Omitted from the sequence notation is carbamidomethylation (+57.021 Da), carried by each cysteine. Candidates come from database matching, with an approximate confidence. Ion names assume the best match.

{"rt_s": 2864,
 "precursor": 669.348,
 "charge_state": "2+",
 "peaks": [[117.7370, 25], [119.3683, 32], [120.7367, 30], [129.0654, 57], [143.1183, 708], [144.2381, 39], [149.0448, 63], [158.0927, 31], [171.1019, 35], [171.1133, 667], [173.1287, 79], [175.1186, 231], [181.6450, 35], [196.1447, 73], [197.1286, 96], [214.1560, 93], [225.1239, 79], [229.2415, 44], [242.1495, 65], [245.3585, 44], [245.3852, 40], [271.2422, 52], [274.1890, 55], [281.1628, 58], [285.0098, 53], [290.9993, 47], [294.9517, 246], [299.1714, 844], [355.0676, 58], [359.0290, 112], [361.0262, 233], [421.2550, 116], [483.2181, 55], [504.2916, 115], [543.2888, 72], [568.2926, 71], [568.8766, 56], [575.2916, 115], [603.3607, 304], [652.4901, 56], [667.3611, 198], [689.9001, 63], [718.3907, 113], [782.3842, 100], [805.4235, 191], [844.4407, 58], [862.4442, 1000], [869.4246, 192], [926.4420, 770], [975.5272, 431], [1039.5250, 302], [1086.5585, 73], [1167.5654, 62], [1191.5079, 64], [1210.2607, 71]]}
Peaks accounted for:
m/z 175.1186: y1+
m/z 274.1890: y2+
m/z 421.2550: y3+
m/z 568.2926: y4+
m/z 667.3611: y5+
m/z 782.3842: y6+
m/z 869.4246: y7+
m/z 926.4420: y8+
m/z 1039.5250: y9+
m/z 171.1133: b2+
m/z 299.1714: b3+
m/z 158.0927: y1-NH3+
m/z 504.2916: y4-CH4SO+
m/z 603.3607: y5-CH4SO+
m/z 718.3907: y6-CH4SO+
m/z 805.4235: y7-CH4SO+
m/z 862.4442: y8-CH4SO+
m/z 975.5272: y9-CH4SO+
m/z 575.2916: y10-H2O++
m/z 281.1628: b3-H2O+
m/z 143.1183: a2+
m/z 214.1560: int LQ-CO
m/z 242.1495: int LQ
Sequences that fit: {"GLQLGSDVM[Oxidation]FVR": 0.99}
Formula: C58H96N16O18S
Calculated monoisotopic mass: 1336.6809 Da
Explained intensity: 75%
Cleavages seen: 10 of 11
Protein: pre-mRNA splicing regulator USH1G (USH1G, Q495M9)
Residues: 246-257
Precursor neutral mass: 1336.681 Da

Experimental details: Material from Homo sapiens was analysed. Fragmentation: HCD.